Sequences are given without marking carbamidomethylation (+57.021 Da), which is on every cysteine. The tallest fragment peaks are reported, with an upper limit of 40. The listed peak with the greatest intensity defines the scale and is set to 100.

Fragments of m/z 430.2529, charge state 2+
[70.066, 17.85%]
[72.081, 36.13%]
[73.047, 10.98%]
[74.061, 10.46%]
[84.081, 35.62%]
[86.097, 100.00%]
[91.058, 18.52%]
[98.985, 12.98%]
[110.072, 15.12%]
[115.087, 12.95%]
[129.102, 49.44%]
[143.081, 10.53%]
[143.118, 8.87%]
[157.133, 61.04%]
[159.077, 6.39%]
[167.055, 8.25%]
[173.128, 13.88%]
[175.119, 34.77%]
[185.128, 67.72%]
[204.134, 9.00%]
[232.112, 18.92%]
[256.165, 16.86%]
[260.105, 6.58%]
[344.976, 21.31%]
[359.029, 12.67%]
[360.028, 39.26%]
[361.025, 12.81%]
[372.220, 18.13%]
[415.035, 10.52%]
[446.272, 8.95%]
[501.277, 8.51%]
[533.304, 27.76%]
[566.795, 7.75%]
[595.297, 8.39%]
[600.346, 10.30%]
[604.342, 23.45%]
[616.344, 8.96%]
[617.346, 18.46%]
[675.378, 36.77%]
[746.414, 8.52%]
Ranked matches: {"LAAASTAVR": "99%"}
Modifications: none
Monoisotopic mass: 858.4923 Da
Precursor mass error: -1.2 ppm
Protein match: Sugar transport protein (ABC superfamily, atp_bind) (N-terminal) putative phenotypic repressor of mal operon (C-terminal) (FRAAL3762, Q0RJA7)
Protein positions: 378-386
Measured neutral mass: 858.491 Da
Fragment annotation:
imm(L/I)	86.097
b2	185.128
a2	157.133
y7	675.378
imm(V)	72.081
y1	175.119
y5	533.304
y6	604.342
b3	256.165
internal AA-CO	115.087
internal AA	143.081
imm(T)	74.061
y4	446.272
y8	746.414
internal AS	159.077

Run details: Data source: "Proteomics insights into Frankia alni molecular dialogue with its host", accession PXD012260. The biological material was derived from Frankia alni ACN14a. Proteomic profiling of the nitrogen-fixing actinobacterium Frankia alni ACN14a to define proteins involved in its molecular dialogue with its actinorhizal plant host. Conditions of this sample: strain: ACN14a. The proteins had been digested by trypsin. Tandem mass spectra were obtained on Q Exactive.